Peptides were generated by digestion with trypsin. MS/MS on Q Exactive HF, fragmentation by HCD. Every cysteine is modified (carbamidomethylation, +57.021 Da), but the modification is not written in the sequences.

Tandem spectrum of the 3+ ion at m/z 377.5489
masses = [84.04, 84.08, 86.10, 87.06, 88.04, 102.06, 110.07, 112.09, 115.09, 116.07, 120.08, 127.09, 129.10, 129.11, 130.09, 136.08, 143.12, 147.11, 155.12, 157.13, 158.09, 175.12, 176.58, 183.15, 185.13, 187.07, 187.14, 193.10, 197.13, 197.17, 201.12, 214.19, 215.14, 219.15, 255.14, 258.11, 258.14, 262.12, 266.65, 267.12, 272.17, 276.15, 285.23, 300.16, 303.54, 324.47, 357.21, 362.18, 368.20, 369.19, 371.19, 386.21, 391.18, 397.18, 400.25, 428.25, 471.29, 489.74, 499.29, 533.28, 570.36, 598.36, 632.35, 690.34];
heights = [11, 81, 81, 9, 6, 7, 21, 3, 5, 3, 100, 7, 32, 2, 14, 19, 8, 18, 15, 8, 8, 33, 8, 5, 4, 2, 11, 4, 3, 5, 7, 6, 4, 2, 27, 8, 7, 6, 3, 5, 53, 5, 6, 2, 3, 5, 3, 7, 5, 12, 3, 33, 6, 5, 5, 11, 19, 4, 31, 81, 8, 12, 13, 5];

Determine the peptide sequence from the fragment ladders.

The precursor sits at m/z 377.5489 with charge 3+, so the neutral mass is 1129.625 Da.

From a start of water plus a proton (19.018), the y ions read from the C-terminal end:
y1 175.12: +156.10 = R
y2 272.17: +97.05 = P
y3 386.21: +114.04 = N
y4 533.28: +147.07 = F
y5 632.35: +99.07 = V
Step from the final y ion to the whole peptide (MH+): 498.28 = an unread stretch

b series read N-terminus first; origin at a proton (1.007):
b? 357.21: +356.20 = an unread stretch
b? 428.25: +71.04 = A
b? 499.29: +71.04 = A
b? 598.36: +99.07 = V

The steps fix [356.20]AAVFNPR, where a mass stands for residues that they leave open.

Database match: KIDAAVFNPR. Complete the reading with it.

KID accounts for the 356.20 gap (calc. 356.206).
Its calculated mass is 1129.624 Da, and the precursor gives 1129.625.

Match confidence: firm, 99%
What each peak is: [(120.08, "imm(F)"), (84.08, "imm(K-NH3)"), (533.28, "y(4)"), (86.10, "imm(L/I)"), (272.17, "y(2)"), (386.21, "y(3)"), (175.12, "y(1)"), (499.29, "b(5)"), (255.14, "y(2)-NH3"), (471.29, "a(5)"), (632.35, "y(5)"), (598.36, "b(6)"), (369.19, "y(3)-NH3"), (428.25, "b(4)"), (87.06, "imm(N)"), (570.36, "a(6)"), (158.09, "y(1)-NH3"), (258.11, "internal DAA"), (262.12, "internal FN"), (88.04, "imm(D)"), (214.19, "a(2)"), (400.25, "a(4)"), (368.20, "y(3)-H2O"), (112.09, "imm(R-NH3)"), (357.21, "b(3)"), (371.19, "internal IDAA"), (187.07, "internal DA"), (129.11, "imm(R)"), (300.16, "internal IDA")]